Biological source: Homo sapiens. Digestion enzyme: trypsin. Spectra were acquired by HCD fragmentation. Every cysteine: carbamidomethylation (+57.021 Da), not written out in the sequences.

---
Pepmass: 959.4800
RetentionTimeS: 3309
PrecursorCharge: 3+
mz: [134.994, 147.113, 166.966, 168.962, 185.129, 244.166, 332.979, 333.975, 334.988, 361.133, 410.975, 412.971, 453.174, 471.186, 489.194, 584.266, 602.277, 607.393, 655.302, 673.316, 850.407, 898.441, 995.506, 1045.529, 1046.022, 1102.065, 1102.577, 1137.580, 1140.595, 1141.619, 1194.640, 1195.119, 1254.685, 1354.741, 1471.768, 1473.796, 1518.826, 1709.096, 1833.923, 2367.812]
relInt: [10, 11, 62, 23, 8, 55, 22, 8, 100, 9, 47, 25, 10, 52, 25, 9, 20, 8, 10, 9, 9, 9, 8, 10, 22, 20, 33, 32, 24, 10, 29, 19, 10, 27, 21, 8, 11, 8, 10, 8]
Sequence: SGTDGAIALTGVDEAYTLEEFQHLLPK with an M+1 precursor [80%]; SGTDGAIALTGVDEAYTLEEFQ[Deamidated]HLLPK [5%]
From protein: Xaa-Pro aminopeptidase 3 (XPNPEP3, Q9NQH7)
Residues: 168-194
Taxon: Homo sapiens
Neutral mass: 2875.418 Da (M+1 peak)
What each peak is (top candidate):
ion	m/z
y1+	147.11
y2+	244.17
b4+	361.13
b6-H2O+	471.19
b6+	489.19
b7-H2O+	584.27
b7+	602.28
y5+	607.39
b8-H2O+	655.30
b8+	673.32
y18++	1045.53
y18++ isotope	1046.02
y19++	1102.07
y19++ isotope	1102.58
y20++	1137.58
y9+	1140.60
y11+	1354.74